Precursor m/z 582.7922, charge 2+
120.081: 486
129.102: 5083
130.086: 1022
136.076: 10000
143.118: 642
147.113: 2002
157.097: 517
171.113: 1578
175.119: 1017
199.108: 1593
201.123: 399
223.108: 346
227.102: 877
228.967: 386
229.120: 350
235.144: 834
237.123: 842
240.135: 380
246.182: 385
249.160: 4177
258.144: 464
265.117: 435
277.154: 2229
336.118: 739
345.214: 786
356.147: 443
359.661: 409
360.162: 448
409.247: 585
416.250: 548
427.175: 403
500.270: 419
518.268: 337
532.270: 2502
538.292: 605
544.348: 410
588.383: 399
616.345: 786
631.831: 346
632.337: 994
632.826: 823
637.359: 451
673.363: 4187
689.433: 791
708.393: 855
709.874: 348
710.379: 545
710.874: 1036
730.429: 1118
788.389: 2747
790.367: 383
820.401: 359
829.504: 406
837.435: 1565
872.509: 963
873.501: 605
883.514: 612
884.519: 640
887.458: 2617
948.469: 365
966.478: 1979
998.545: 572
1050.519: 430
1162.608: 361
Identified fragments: 147.113 y1 | 246.182 y2 | 409.247 y3 | 538.292 y4 | 637.359 y5 | 708.393 y6 | 837.435 y7 | 966.478 y8 | 532.270 y9(2+) | 199.108 b2 | 129.102 y1-H2O | 130.086 y1-NH3 | 820.401 y7-NH3 | 948.469 y8-H2O | 171.113 a2 | 356.147 int. PEE | 136.076 immonium Y
Sequence: TPEEAVEYVK
Estimated probability: 99%
Other contenders: none
PTMs: none
Formula: C52H81N11O19
Matched intensity: 44%
Cleavages seen: 9 of 9

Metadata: The proteins underwent trypsin digestion. For these measurements the instrument was Orbitrap Exploris 480 and fragmentation was done by HCD.